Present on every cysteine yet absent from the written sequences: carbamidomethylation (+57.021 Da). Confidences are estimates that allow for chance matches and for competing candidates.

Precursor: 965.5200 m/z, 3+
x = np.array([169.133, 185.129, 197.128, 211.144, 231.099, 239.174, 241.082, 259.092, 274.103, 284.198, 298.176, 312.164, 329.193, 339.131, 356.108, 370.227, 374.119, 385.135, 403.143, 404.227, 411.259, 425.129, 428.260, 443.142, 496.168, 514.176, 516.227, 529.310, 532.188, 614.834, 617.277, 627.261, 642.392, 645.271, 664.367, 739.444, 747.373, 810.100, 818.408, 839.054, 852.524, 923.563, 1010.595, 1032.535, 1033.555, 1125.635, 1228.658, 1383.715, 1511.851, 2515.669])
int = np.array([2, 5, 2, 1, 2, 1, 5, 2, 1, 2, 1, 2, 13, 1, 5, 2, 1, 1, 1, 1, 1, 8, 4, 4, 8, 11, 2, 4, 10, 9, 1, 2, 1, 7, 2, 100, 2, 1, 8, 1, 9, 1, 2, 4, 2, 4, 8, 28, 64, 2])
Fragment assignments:
mz,ion
739.444,y7
1511.851,b15
1383.715,y13
329.193,y3
852.524,y8
356.108,int. EED-H2O
185.129,int. AI
241.082,int. EE-H2O
428.260,y4
1125.635,y11
529.310,y5
169.133,int. VP-CO
370.227,y7^2
259.092,int. EE
197.128,int. VP
1010.595,y10
312.164,y3-NH3
231.099,int. EE-CO
411.259,int. PITV
923.563,y9
374.119,int. EED
298.176,int. TVP
274.103,int. TN[Deamidated]G
211.144,int. IP
403.143,int. EDSA
642.392,y6
Candidates, best first: {"STN[Deamidated]GSSITPAPKIKKEEDSAIPITVPGR": "very likely"}
Formula: C125H212N34O44 | Error: -0.5 ppm | Explained intensity: 73% | From protein: AT-rich interactive domain-containing protein 3A (ARID3A, Q99856) | Residues: 385-412 | Protein's organism: Homo sapiens | Observed mass: 2893.538 Da

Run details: The sample was obtained from Homo sapiens. How were the ions fragmented? By HCD.